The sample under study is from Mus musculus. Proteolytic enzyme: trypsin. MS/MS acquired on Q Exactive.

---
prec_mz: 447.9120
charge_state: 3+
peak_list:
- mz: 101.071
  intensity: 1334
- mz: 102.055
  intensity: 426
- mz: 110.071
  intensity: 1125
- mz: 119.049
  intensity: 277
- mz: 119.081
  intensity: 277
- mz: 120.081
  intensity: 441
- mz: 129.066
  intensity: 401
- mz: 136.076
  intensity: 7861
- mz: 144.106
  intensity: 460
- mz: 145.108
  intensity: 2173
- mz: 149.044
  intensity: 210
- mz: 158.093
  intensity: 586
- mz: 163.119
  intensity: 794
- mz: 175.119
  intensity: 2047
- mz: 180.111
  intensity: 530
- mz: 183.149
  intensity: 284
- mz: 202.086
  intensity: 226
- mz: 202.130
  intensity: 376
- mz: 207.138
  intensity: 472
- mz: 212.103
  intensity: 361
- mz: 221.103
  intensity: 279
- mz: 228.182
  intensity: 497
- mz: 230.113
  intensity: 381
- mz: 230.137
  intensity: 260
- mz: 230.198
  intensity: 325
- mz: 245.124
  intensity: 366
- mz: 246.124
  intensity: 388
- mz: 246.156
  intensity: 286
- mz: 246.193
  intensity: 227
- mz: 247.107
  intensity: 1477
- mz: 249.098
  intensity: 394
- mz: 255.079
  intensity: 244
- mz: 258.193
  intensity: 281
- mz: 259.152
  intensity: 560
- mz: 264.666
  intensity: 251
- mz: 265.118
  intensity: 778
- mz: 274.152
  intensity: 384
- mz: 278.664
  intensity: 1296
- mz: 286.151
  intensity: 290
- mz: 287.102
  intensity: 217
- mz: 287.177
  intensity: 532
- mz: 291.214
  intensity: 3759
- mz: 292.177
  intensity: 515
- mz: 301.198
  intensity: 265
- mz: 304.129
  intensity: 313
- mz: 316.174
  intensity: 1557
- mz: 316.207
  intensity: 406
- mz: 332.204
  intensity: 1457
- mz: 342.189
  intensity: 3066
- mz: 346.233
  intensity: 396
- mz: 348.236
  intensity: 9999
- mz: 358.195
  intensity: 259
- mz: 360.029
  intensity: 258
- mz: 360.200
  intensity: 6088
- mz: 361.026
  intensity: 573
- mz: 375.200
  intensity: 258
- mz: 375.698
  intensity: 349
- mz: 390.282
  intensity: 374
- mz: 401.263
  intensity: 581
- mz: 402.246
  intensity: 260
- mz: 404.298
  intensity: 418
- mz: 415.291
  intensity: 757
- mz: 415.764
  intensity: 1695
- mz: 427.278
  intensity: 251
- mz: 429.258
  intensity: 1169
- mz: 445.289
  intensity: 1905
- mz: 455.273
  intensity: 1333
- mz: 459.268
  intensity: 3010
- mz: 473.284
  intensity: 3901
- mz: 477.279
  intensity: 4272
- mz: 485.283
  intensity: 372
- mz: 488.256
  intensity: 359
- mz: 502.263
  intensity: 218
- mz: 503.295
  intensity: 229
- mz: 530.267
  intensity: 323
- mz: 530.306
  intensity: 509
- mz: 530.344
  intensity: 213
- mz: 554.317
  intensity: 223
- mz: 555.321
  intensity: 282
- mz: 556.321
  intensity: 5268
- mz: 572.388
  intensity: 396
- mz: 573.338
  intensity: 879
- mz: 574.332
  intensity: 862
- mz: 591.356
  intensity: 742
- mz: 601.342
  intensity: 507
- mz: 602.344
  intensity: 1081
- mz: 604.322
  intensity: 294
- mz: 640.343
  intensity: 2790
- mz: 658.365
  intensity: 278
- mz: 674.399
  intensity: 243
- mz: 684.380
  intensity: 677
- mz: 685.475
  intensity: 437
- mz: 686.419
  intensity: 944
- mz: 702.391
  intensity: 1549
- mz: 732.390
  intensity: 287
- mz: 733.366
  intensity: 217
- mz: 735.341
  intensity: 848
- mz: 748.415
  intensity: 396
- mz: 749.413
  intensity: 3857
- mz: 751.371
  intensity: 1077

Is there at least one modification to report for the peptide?
Reportable modification: yes; an iTRAQ 4-plex tag on the N-terminus and an iTRAQ 4-plex tag on K10.

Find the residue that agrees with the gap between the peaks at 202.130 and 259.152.
Gap: 57.022 | Match: glycine (G) | Residue mass: 57.021

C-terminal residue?
Lysine, K.

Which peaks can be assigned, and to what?
291.21	y1
348.24	y2
477.28	y3
640.34	y4
202.13	b1
259.15	b2
360.20	b3
473.28	b4
574.33	b5
702.39	b6
459.27	y3-18
230.14	y3-18^2+
751.37	y5-17
375.70	y5-18^2+
342.19	b3-18
455.27	b4-18
556.32	b5-18
684.38	b6-18
332.20	a3
445.29	a4
674.40	a6
212.10	int(TQ-18)
230.11	int(TQ)
101.07	imm. Q
102.06	imm. E
136.08	imm. Y
145.11	whole tag

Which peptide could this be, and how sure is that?
[+144.1021]-GGTLTQYEGK[+144.1021] [confident, 99%]

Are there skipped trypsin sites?
Zero missed sites.